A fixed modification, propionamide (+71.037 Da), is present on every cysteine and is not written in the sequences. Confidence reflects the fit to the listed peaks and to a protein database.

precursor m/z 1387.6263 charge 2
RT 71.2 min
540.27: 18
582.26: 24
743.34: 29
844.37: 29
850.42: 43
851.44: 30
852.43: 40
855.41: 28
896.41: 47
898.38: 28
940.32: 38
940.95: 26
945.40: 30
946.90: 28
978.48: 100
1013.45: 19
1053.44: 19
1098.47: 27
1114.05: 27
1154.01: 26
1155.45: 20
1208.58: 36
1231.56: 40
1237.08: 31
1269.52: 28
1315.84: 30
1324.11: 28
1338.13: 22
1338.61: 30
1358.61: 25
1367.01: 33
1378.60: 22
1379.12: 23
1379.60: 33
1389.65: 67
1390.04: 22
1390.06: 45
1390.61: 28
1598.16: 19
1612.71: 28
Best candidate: [Acetyl]-SAGGPCPAAAGGGPGGASCSVGAPGGVSMFR
Reliability: uncertain
Interpreted peaks: 850.42: y8, 978.48: y10 +GA, 1338.61: y13 +CSV, 896.41: b10, 1378.60: precursor-H2O^2, 1379.12: precursor-NH3^2

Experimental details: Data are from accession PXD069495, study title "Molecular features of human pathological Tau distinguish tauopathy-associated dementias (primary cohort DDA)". The sample was obtained from Homo sapiens. Sample details: material: cerebral cortex; clinical group: chronic traumatic encephalopathy; extract: sarkosyl-insoluble fraction. Cleaved with trypsin. The spectra were recorded on timsTOF Pro.